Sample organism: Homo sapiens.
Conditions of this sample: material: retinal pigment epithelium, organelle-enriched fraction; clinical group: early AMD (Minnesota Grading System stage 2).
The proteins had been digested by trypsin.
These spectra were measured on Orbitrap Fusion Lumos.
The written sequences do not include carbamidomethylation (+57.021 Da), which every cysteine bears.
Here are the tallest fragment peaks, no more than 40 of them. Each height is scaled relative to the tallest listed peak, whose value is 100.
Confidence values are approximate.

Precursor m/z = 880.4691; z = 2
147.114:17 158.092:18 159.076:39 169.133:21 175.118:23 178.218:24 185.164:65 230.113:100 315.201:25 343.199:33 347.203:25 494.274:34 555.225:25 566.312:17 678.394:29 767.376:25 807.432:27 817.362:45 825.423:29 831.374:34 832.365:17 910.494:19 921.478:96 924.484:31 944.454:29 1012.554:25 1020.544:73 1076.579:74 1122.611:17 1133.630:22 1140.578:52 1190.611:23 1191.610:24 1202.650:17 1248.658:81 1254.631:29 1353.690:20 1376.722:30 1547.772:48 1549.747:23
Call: VIGNQS(+27.99)LVNELAFTAR, probable
Elemental formula: C77H126N22O25
Calculated monoisotopic mass: 1758.9264 Da
Mass error: -1.6 ppm
Backbone bonds with an ion: 11 of 15
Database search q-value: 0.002
Protein match: Delta(3,5)-Delta(2,4)-dienoyl-CoA isomerase, mitochondrial (ECH1, Q13011)
Protein positions: 215-230
Peak identities: {"158.092": "y1-NH3", "175.118": "y1", "185.164": "a2", "347.203": "y3", "494.274": "y4", "678.394": "y6", "807.432": "y7", "921.478": "y8", "1020.544": "y9", "1133.630": "y10", "1248.658": "y11", "1376.722": "y12", "1547.772": "y14"}